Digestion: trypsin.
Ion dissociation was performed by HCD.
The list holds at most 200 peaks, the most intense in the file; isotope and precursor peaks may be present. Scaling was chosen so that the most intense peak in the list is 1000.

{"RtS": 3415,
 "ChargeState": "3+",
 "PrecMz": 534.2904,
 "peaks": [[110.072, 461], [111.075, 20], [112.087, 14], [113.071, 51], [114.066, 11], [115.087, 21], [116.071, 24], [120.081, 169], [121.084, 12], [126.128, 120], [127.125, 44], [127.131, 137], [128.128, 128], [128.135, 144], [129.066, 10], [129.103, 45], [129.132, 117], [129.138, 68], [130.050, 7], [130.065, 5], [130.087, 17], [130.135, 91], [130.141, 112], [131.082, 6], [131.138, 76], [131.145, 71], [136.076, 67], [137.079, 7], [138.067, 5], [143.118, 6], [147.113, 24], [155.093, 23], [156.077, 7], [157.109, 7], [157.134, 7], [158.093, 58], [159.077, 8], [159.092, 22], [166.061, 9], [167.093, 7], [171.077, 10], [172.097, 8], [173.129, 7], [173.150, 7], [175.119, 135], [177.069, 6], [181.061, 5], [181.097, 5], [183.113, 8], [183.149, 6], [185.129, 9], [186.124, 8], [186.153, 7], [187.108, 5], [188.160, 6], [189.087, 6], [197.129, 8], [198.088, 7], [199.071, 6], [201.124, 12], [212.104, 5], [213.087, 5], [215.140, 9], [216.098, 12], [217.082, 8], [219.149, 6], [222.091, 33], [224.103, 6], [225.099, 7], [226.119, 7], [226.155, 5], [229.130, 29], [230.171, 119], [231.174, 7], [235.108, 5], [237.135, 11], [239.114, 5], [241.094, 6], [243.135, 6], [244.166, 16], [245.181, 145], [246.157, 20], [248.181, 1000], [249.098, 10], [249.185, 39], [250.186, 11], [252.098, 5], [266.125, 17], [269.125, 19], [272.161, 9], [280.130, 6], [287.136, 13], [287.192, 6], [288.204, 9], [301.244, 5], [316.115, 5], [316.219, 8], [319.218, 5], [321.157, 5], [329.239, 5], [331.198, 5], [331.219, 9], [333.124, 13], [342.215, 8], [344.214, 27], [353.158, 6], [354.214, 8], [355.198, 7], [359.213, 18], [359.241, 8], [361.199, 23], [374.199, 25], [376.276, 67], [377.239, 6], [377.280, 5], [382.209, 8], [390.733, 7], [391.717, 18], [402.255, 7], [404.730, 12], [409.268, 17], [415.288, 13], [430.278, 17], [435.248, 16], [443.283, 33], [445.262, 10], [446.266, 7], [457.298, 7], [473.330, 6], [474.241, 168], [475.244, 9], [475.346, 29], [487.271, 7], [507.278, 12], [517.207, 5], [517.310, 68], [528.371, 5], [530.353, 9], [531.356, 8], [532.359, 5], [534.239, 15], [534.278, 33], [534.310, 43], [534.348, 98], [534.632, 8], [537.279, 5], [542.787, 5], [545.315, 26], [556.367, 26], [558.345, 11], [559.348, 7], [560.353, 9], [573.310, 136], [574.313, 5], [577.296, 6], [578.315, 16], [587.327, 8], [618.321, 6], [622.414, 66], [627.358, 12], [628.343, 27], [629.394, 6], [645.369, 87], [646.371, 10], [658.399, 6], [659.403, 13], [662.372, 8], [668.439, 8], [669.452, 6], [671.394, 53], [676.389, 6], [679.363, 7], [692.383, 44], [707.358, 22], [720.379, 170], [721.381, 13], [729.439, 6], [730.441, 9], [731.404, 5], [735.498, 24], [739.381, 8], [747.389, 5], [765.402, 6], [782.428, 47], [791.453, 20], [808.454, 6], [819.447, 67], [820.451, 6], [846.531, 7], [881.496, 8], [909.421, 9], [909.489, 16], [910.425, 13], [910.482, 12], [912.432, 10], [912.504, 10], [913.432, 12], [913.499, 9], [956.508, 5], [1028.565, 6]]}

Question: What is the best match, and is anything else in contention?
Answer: {"(+229.16)-EDVFVHQSAIAR": "confident"}

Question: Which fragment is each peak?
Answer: 110.07 immonium H; 111.08 immonium H 13C; 112.09 immonium R-NH3; 120.08 immonium F; 121.08 immonium F 13C; 126.13 reporter ion; 127.13 reporter ion; 127.13 reporter ion; 128.13 reporter ion; 128.14 reporter ion; 129.13 reporter ion; 129.14 reporter ion; 130.14 reporter ion; 130.14 reporter ion; 131.08 int. SA-CO; 131.14 reporter ion; 131.15 reporter ion; 157.11 y(1)-H2O; 157.13 int. AI-CO; 158.09 y(1)-NH3; 159.08 int. SA; 175.12 y(1); 185.13 int. AI; 198.09 int. QS-H2O; 216.10 int. QS; 229.13 y(2)-NH3; 230.17 intact tag; 231.17 intact tag 13C; 237.14 int. VH; 246.16 y(2); 266.13 int. HQ; 269.13 int. QSA-H2O; 272.16 int. SAI; 287.14 int. QSA; 331.22 a(1); 342.22 y(3)-NH3; 353.16 int. HQS; 359.21 b(1); 359.24 y(3); 391.72 y(7)++; 430.28 y(4); 474.24 b(2); 475.24 b(2) 13C; 517.31 y(5); 542.79 b(7)++; 545.32 a(3); 573.31 b(3); 574.31 b(3) 13C; 577.30 b(8)-H2O++; 627.36 y(6)-H2O; 628.34 y(6)-NH3; 645.37 y(6); 646.37 y(6) 13C; 692.38 a(4); 720.38 b(4); 721.38 b(4) 13C; 765.40 y(7)-NH3; 782.43 y(7); 791.45 a(5); 819.45 b(5); 820.45 b(5) 13C; 881.50 y(8); 956.51 b(6); 1028.57 y(9)

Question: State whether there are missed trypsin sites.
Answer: Count: 0.